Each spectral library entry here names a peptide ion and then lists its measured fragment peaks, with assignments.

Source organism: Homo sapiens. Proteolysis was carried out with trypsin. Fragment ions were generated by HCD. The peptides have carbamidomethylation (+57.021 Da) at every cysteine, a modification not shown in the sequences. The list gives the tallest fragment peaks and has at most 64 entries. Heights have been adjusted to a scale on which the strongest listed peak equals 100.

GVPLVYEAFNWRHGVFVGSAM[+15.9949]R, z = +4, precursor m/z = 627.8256
Mz: 120.082 RelativeIntensity: 12.19 label: imm F
Mz: 129.103 RelativeIntensity: 32.10 label: a2
Mz: 136.077 RelativeIntensity: 5.22 label: imm Y
Mz: 156.078 RelativeIntensity: 6.42
Mz: 157.098 RelativeIntensity: 12.57 label: b2
Mz: 183.151 RelativeIntensity: 15.05
Mz: 187.109 RelativeIntensity: 4.58
Mz: 201.125 RelativeIntensity: 3.99
Mz: 211.146 RelativeIntensity: 14.64
Mz: 229.119 RelativeIntensity: 6.71
Mz: 273.033 RelativeIntensity: 4.81
Mz: 310.214 RelativeIntensity: 6.07 label: internal-VPL
Mz: 392.198 RelativeIntensity: 4.65 label: y7++
Mz: 448.738 RelativeIntensity: 4.30
Mz: 457.245 RelativeIntensity: 11.48
Mz: 471.993 RelativeIntensity: 4.78
Mz: 473.245 RelativeIntensity: 5.70
Mz: 493.756 RelativeIntensity: 3.91
Mz: 496.997 RelativeIntensity: 11.00
Mz: 498.273 RelativeIntensity: 4.16
Mz: 503.269 RelativeIntensity: 4.30
Mz: 523.939 RelativeIntensity: 6.98 label: b13+++
Mz: 524.277 RelativeIntensity: 8.83 label: b13+++ 13C
Mz: 537.249 RelativeIntensity: 32.62 label: y5
Mz: 563.967 RelativeIntensity: 5.67
Mz: 572.965 RelativeIntensity: 15.71
Mz: 573.300 RelativeIntensity: 24.34
Mz: 584.300 RelativeIntensity: 5.19 label: y15+++
Mz: 584.802 RelativeIntensity: 5.71
Mz: 588.287 RelativeIntensity: 17.66
Mz: 588.803 RelativeIntensity: 65.23 label: y20++++
Mz: 589.053 RelativeIntensity: 100.00 label: y20++++ 13C
Mz: 589.303 RelativeIntensity: 71.48 label: y20++++ 13C2
Mz: 591.300 RelativeIntensity: 6.38
Mz: 596.653 RelativeIntensity: 4.20
Mz: 605.987 RelativeIntensity: 8.73
Mz: 606.321 RelativeIntensity: 11.74
Mz: 636.316 RelativeIntensity: 8.36 label: y6
Mz: 681.667 RelativeIntensity: 10.14 label: y17+++
Mz: 701.370 RelativeIntensity: 4.51
Mz: 703.354 RelativeIntensity: 5.83
Mz: 708.842 RelativeIntensity: 4.93
Mz: 709.854 RelativeIntensity: 5.07 label: y12++
Mz: 714.687 RelativeIntensity: 18.57 label: y18+++
Mz: 735.879 RelativeIntensity: 5.44
Mz: 752.383 RelativeIntensity: 7.06 label: y19+++
Mz: 758.390 RelativeIntensity: 25.34
Mz: 763.733 RelativeIntensity: 6.23
Mz: 766.883 RelativeIntensity: 4.21 label: y13++
Mz: 783.387 RelativeIntensity: 21.75 label: y7
Mz: 784.736 RelativeIntensity: 37.99 label: y20+++
Mz: 785.069 RelativeIntensity: 62.35 label: y20+++ 13C
Mz: 858.944 RelativeIntensity: 11.61
Mz: 875.936 RelativeIntensity: 4.01 label: y15++
Mz: 876.453 RelativeIntensity: 5.01
Mz: 887.435 RelativeIntensity: 15.78
Mz: 896.469 RelativeIntensity: 30.00
Mz: 940.470 RelativeIntensity: 4.27 label: y16++
Mz: 986.498 RelativeIntensity: 4.25
Mz: 995.543 RelativeIntensity: 6.94
Mz: 1022.000 RelativeIntensity: 7.34 label: y17++
Mz: 1022.491 RelativeIntensity: 10.11
Mz: 1071.526 RelativeIntensity: 5.44 label: y18++
Mz: 1181.606 RelativeIntensity: 4.82
Conf.: confident, 99%

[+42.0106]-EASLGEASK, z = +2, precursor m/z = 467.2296
Mz: 102.055 RelativeIntensity: 48.41 label: imm E
Mz: 113.071 RelativeIntensity: 4.15
Mz: 120.081 RelativeIntensity: 4.57
Mz: 126.055 RelativeIntensity: 3.53
Mz: 129.102 RelativeIntensity: 20.06 label: y1-H2O
Mz: 130.087 RelativeIntensity: 7.48 label: y1-NH3
Mz: 131.082 RelativeIntensity: 10.82 label: internal-AS-CO
Mz: 136.075 RelativeIntensity: 2.98
Mz: 141.066 RelativeIntensity: 2.91 label: internal-AS-H2O
Mz: 143.118 RelativeIntensity: 7.41 label: internal-LG-CO
Mz: 144.065 RelativeIntensity: 49.22 label: a1
Mz: 147.113 RelativeIntensity: 14.06 label: y1
Mz: 159.076 RelativeIntensity: 13.42 label: internal-AS
Mz: 171.077 RelativeIntensity: 2.31
Mz: 171.113 RelativeIntensity: 4.99 label: internal-LG
Mz: 172.060 RelativeIntensity: 100.00 label: b1
Mz: 173.128 RelativeIntensity: 11.71 label: internal-SL-CO
Mz: 175.119 RelativeIntensity: 5.04
Mz: 183.113 RelativeIntensity: 1.44 label: internal-SL-H2O
Mz: 185.165 RelativeIntensity: 19.87
Mz: 187.071 RelativeIntensity: 8.25 label: internal-GE
Mz: 201.086 RelativeIntensity: 2.38 label: internal-EA
Mz: 201.123 RelativeIntensity: 6.40 label: internal-SL
Mz: 203.049 RelativeIntensity: 2.71
Mz: 213.160 RelativeIntensity: 5.73
Mz: 214.118 RelativeIntensity: 1.44
Mz: 216.134 RelativeIntensity: 6.43 label: y2-H2O
Mz: 234.144 RelativeIntensity: 22.89 label: y2
Mz: 243.097 RelativeIntensity: 21.78 label: b2
Mz: 248.161 RelativeIntensity: 3.34
Mz: 254.150 RelativeIntensity: 3.60
Mz: 258.108 RelativeIntensity: 10.12 label: internal-GEA
Mz: 258.144 RelativeIntensity: 2.73 label: internal-SLG
Mz: 287.171 RelativeIntensity: 2.60 label: y3-H2O
Mz: 300.154 RelativeIntensity: 2.96 label: internal-LGE
Mz: 302.136 RelativeIntensity: 4.24 label: a3
Mz: 305.182 RelativeIntensity: 26.17 label: y3
Mz: 312.119 RelativeIntensity: 15.64 label: b3-H2O
Mz: 330.128 RelativeIntensity: 3.60 label: b3
Mz: 345.142 RelativeIntensity: 4.03 label: internal-GEAS
Mz: 359.192 RelativeIntensity: 3.60
Mz: 360.103 RelativeIntensity: 2.42
Mz: 369.178 RelativeIntensity: 1.39
Mz: 371.192 RelativeIntensity: 2.58 label: internal-LGEA
Mz: 387.188 RelativeIntensity: 1.42 label: internal-SLGE
Mz: 416.213 RelativeIntensity: 3.80 label: y4-H2O
Mz: 430.230 RelativeIntensity: 2.45
Mz: 434.224 RelativeIntensity: 7.43 label: y4
Mz: 440.215 RelativeIntensity: 3.51
Mz: 456.206 RelativeIntensity: 2.18
Mz: 458.223 RelativeIntensity: 4.14 label: parent-H2O++
Mz: 473.235 RelativeIntensity: 2.96 label: y5-H2O
Mz: 491.246 RelativeIntensity: 57.67 label: y5
Mz: 586.313 RelativeIntensity: 2.31 label: y6-H2O
Mz: 601.291 RelativeIntensity: 2.47
Mz: 604.330 RelativeIntensity: 25.76 label: y6
Mz: 607.256 RelativeIntensity: 6.45
Mz: 631.312 RelativeIntensity: 2.20
Mz: 673.347 RelativeIntensity: 1.94 label: y7-H2O
Mz: 691.360 RelativeIntensity: 25.27 label: y7
Mz: 720.342 RelativeIntensity: 6.63
Mz: 721.331 RelativeIntensity: 4.98
Mz: 744.386 RelativeIntensity: 4.00 label: y8-H2O
Mz: 762.398 RelativeIntensity: 21.20 label: y8
Conf.: confident, 99%